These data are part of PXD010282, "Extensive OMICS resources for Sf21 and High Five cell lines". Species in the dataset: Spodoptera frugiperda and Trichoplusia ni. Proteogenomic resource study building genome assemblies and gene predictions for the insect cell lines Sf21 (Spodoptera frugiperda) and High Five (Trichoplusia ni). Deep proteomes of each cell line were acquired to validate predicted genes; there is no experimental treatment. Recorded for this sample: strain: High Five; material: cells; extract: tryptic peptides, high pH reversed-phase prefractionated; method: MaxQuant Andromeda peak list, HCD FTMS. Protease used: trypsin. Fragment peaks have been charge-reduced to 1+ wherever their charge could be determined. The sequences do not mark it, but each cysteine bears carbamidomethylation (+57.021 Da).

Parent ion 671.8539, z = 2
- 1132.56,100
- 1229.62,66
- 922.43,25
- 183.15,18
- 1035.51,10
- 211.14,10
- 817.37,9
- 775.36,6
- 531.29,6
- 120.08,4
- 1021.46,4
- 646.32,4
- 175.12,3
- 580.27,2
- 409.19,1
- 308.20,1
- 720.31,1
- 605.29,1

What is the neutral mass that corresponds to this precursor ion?
Using (m/z − 1.00728) × 2, the mass is 1341.693 Da.

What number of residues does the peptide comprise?
The peptide is 11 residues long.

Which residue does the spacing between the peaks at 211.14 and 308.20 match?
With a residue mass of 97.05, proline (P) matches the gap of 97.06.

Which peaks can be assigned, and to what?
- 175.12: y1 +R
- 531.29: y4 +LNE
- 646.32: y5 +D
- 775.36: y6 +E
- 922.43: y7 +F
- 1035.51: y8 +I
- 1132.56: y9 +P
- 1229.62: y10 +P
- 211.14: b2 +LP
- 308.20: b3 +P
- 183.15: a2
- 120.08: Imm-F

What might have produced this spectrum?
LPPIFEDLNER
Confidence in the match: 99%

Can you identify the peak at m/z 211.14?
It is b2 at m/z 211.14: the first 2 residues (LP), charge 1+.

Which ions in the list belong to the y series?
y1, y4, y5, y6, y7, y8, y9 and y10.

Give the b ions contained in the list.
b2 and b3.

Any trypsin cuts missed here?
Zero.